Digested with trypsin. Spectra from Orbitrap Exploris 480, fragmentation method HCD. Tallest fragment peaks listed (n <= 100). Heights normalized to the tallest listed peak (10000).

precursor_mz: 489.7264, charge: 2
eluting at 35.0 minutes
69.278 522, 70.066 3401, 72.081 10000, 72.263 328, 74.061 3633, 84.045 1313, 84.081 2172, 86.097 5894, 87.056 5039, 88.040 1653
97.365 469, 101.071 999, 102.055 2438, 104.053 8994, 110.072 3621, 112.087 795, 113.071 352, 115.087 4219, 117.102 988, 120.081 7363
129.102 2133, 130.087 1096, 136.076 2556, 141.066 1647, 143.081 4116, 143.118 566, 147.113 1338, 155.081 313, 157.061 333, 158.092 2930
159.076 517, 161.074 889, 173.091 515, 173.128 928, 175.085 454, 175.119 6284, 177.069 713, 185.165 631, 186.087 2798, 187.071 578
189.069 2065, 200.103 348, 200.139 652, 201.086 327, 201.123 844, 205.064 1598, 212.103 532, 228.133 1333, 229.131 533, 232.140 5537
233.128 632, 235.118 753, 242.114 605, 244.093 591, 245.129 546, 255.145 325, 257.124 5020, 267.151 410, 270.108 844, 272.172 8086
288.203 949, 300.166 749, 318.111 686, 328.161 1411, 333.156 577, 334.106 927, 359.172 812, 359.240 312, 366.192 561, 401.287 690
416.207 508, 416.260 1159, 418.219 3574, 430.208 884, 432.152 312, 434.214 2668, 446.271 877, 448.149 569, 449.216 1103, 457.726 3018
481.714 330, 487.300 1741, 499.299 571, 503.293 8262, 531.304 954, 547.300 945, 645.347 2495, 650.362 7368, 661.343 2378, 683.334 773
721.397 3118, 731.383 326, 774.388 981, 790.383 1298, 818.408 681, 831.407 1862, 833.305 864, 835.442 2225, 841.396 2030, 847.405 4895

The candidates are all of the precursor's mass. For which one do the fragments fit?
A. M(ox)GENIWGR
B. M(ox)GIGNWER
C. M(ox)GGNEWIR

(A)
b and y ions that find a matching peak: 11 for A, 5 for B and 6 for C.

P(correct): 0.99
Annotation: M immonium (104.05) | y1 (175.12) | L/I immonium (86.10) | y2 (232.14) | N immonium (87.06) | y3 (418.22) | precursor-CH4SO++ (457.73) | y1-NH3 (158.09) | y5 (645.35) | E immonium (102.06) | y7 (831.41) | b2-CH4SO (141.07) | b2 (205.06) | E-H2O immonium (84.05) | y6 (774.39) | y4 (531.30) | b3 (334.11) | b3-CH4SO (270.11) | R-NH3 immonium (112.09) | a2 (177.07) | b4 (448.15) | y7++ (416.21)
Likely interfering peptide: AANAFGSLAR, 2+, precursor 489.26. Ions: b2 (143.08) | b3 (257.12) | b4 (328.16) | y3 (359.24) | y4 (446.27) | y5 (503.29) | y6 (650.36) | y7 (721.40) | y8 (835.44)